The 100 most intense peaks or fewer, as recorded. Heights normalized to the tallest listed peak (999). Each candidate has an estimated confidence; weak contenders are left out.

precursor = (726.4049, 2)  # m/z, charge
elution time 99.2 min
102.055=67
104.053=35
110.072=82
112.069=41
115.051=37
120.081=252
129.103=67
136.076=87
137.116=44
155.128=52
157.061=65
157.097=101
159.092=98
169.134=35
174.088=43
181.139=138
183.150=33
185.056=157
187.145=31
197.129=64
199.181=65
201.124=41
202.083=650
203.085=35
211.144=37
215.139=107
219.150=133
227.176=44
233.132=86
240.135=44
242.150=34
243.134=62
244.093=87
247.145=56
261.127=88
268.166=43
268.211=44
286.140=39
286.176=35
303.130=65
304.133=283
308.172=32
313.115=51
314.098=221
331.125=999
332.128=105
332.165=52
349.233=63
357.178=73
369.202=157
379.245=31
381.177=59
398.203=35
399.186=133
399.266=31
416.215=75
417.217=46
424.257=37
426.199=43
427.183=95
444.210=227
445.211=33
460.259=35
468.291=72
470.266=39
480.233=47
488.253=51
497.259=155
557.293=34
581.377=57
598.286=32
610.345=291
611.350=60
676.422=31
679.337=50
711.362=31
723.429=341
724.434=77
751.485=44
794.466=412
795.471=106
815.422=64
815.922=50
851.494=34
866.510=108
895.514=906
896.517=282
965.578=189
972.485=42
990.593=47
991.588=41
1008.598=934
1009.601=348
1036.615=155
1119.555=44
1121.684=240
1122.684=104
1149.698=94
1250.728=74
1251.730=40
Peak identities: b3 (331.13) | y9 (1008.60) | y8 (895.51) | b2 (202.08) | y7 (794.47) | y9 13C (1009.60) | y6 (723.43) | y5 (610.35) | y8 13C (896.52) | y10 (1121.68) | b4 (444.21) | b3-NH3 (314.10) | b2-NH3 (185.06) | y3 (369.20) | y4 (497.26) | y1 (181.14) | int(LT) (215.14) | y7 13C (795.47) | b3 13C (332.13) | y10 13C (1122.68) | b4-NH3 (427.18) | int(NE) (244.09) | y6 13C (724.43) | a4 (416.22) | y11 (1250.73) | int(NEI) (357.18) | imm E (102.06) | int(IL-CO) (199.18) | a3 (303.13) | int(LT-H2O) (197.13) | int(EI) (243.13) | y5 13C (611.35) | b3-H2O (313.12) | y9-H2O (990.59) | y4-NH3 (480.23) | a4 13C (417.22) | int(IL) (227.18) | int(LTA-H2O) (268.17) | b4-H2O (426.20) | a2 (174.09) | y9-H2O 13C (991.59) | y11 13C (1251.73) | imm M (104.05) | b2 13C (203.09) | int(LTA) (286.18) | int(IQ) (242.15) | b5 (557.29) | b4 13C (445.21) | b7-H2O (711.36) | int(LT-CO) (187.15)
Best candidate: SNEILTAIIQGMR[Label:13C(6)]
ID confidence: very strong, 99%
Other candidates: none
Backbone bonds with an ion: 10 of 12
Source protein: Importin subunit beta-1 (KPNB1, Q14974)
Protein positions: 170-182
Protein's organism: Homo sapiens
Order not shown by the fragments: S1-N2, G11-M12

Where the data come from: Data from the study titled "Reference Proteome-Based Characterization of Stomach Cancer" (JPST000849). The sample was taken from Homo sapiens. Gastric cancer cell lysates mixed with a heavy SILAC-labelled reference proteome, digested, peptides fractionated, and fractions analysed by LC-MS/MS on a Q Exactive. Recorded for this sample: strain: SNU-1; material: cells; health: stomach cancer; fraction: fraction 7. Proteolytic enzyme: trypsin. Tandem mass spectra were obtained on Q Exactive by means of HCD fragmentation.